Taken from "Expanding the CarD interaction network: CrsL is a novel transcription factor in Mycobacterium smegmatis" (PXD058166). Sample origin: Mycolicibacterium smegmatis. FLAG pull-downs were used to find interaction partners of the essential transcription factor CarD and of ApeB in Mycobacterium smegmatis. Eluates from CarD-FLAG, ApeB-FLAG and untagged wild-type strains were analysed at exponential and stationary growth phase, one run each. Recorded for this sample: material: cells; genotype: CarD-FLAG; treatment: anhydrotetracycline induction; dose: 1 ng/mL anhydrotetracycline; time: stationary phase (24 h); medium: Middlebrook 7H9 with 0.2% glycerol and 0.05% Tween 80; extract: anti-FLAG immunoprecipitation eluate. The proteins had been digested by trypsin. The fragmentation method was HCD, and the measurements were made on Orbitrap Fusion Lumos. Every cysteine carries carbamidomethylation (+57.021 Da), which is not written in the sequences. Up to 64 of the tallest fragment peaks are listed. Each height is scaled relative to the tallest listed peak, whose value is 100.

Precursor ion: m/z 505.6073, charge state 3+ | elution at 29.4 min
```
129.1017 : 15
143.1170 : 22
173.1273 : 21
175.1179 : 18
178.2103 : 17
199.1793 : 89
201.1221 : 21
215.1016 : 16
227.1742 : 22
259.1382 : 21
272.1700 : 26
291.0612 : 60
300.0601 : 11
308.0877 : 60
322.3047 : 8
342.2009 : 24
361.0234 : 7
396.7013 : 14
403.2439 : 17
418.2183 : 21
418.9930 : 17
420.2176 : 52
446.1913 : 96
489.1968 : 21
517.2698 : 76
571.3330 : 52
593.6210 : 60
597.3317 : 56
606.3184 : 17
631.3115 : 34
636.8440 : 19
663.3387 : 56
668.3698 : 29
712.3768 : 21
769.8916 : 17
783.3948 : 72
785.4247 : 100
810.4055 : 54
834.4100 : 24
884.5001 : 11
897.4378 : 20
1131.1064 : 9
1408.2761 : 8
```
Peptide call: RVFPAVDVNPSGTR (0.99)
Calculated mass: 1513.8001 Da
Error: -0.0 ppm
Intensity explained: 27%
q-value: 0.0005
Protein: Transcription termination factor Rho (rho, I7G6F1)
Protein positions: 611-624
Organism: Mycolicibacterium smegmatis
Precursor neutral mass: 1513.800 Da
Residues the ladder does not order: R1-F3, P4-A5, V6-D7, S11-T13
Fragment assignments:
- 175.1179: y1
- 259.1382: y5^2+
- 403.2439: b3
- 420.2176: y4
- 517.2698: y5
- 571.3330: b5
- 631.3115: y6
- 785.4247: b7
- 884.5001: b8
Probably mixed in: LLDAPVEPR, 2+, precursor 505.29. Ions: b2 227.1742, y2 272.1700, b3 342.2009, y5 597.3317, y6 668.3698, y7 783.3948